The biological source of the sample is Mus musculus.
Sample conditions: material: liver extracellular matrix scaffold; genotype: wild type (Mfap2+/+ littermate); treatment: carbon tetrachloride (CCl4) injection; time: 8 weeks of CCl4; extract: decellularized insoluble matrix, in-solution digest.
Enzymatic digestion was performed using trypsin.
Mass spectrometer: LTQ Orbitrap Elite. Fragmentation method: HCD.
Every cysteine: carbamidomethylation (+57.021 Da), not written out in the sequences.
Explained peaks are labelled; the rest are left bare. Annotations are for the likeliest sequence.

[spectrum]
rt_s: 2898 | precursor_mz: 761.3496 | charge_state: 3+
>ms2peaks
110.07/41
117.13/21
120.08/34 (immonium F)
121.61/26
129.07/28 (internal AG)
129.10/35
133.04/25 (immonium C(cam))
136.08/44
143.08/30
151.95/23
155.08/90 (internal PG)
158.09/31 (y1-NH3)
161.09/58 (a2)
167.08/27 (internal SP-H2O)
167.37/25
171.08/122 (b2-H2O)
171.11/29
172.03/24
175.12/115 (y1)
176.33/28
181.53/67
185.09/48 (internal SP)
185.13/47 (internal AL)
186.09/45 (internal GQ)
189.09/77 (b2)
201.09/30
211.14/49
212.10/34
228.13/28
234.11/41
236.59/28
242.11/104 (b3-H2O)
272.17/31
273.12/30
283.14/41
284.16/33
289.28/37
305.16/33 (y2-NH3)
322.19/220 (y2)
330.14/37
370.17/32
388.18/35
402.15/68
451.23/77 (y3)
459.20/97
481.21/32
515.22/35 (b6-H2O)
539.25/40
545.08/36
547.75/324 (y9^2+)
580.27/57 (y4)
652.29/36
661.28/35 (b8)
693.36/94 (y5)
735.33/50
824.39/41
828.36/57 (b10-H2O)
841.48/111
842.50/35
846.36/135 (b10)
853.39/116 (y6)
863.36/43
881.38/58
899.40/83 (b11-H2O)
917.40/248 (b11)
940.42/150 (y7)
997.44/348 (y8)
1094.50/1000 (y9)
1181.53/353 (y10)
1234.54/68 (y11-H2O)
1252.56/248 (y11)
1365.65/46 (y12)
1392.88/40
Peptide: TSAGSEGAGQALASPGSCLEEFR
ID confidence: 99%
Modified residues: only the fixed ones | Elemental formula: C93H148N28O37S | Theoretical neutral mass: 2281.0281 Da | Precursor error: -0.5 ppm | Bonds covered: 15 of 22 | From protein: Collagen alpha-3(IV) chain (Col4a3, Q9QZS0) | Organism: Mus musculus | Observed mass: 2281.027 Da | Cleavage: one end was not made by the enzyme | Residues whose order the peaks leave open: T1-S2, A3-A8, G9-Q10